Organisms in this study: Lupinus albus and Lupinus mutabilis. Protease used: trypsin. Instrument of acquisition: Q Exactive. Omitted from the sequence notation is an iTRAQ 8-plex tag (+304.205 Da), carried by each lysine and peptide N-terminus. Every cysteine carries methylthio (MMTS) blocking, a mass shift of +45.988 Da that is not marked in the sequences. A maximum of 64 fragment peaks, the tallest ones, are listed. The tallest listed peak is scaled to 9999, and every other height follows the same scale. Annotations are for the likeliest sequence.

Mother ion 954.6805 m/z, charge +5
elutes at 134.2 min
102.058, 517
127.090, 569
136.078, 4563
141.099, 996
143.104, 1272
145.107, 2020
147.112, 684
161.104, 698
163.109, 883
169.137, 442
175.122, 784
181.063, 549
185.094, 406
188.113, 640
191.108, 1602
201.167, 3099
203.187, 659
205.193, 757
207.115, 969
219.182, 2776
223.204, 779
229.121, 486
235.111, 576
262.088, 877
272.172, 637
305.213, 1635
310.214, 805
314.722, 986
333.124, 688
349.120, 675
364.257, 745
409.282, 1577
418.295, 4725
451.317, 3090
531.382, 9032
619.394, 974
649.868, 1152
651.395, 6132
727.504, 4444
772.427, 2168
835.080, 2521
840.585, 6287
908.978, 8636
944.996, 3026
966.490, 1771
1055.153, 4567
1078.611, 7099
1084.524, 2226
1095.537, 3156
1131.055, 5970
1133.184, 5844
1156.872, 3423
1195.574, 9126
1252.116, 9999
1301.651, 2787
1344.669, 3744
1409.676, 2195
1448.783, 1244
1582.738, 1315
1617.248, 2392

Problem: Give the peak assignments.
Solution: 175.122 [y1 +R] | 272.172 [y2 +P] | 409.282 [y4^2 +LK] | 772.427 [y10^2] | 908.978 [y13^2 +GSE] | 966.490 [y14^2 +D] | 1095.537 [y16^2 +EE] | 1131.055 [y17^2 +A] | 1195.574 [y18^2 +E] | 1252.116 [y19^2 +I] | 835.080 [y19^3] | 1301.651 [y20^2 +V] | 1409.676 [y22^2 +ES] | 1055.153 [y25^3 +DDD] | 1133.184 [y27^3 +YA] | 1156.872 [y28^3 +A] | 418.295 [b1 +L] | 531.382 [b2 +I] | 727.504 [b4 +PV] | 840.585 [b5 +L] | 229.121 [DL internal] | 262.088 [NM[+15.9949] internal] | 310.214 [IPV internal] | 333.124 [NM[+15.9949]A internal] | 349.120 [SNM[+15.9949] internal] | 136.078 [immonium Y] | 305.213 [tag ion]

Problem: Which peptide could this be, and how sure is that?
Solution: LIPVLLSNM[+15.9949]AYADDDESVIEAEEDGSEPDRDQDLKPR
Estimated confidence: 99%

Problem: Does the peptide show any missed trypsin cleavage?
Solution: Number missed: 1, directly after R30.

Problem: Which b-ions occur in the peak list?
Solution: b1, b2, b4 and b5.

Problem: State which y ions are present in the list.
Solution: y1, y2, y4, y10, y13, y14, y16, y17, y18, y19, y20, y22, y25, y27 and y28.